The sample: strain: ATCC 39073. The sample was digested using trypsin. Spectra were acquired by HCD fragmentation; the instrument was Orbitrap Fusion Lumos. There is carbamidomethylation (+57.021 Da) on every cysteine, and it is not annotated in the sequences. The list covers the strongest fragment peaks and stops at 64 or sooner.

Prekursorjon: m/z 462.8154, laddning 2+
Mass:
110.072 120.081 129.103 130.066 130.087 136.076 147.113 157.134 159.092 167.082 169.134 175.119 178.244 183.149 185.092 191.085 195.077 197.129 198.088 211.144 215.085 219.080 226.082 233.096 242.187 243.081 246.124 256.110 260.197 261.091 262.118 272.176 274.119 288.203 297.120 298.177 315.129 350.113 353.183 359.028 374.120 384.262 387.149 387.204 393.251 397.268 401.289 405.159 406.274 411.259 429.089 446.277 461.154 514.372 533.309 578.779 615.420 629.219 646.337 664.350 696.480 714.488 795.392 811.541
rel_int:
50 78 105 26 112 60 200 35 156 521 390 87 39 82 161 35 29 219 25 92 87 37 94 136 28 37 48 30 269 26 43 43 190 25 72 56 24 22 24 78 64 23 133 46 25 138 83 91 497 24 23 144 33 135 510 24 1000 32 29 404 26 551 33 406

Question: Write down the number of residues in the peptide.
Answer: Its length is 8 residues.

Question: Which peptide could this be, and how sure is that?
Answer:
#1 IPVTILLR (prob. 0.99)

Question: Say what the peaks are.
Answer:
* 175.119 = y(1)
* 183.149 = a(2)
* 211.144 = b(2)
* 288.203 = y(2)
* 298.177 = int. PVT
* 384.262 = y(3)-NH3
* 393.251 = b(4)-H2O
* 397.268 = y(7)-H2O++
* 401.289 = y(3)
* 406.274 = y(7)++
* 411.259 = b(4)
* 514.372 = y(4)
* 615.420 = y(5)
* 696.480 = y(6)-H2O
* 714.488 = y(6)
* 811.541 = y(7)
Probably co-isolated: EMMSWLK (2+, m/z 462.72): y(1) 147.113, y(2) 260.197, b(2) 261.091, y(3) 446.277, y(4) 533.309, y(5) 664.350, y(6) 795.392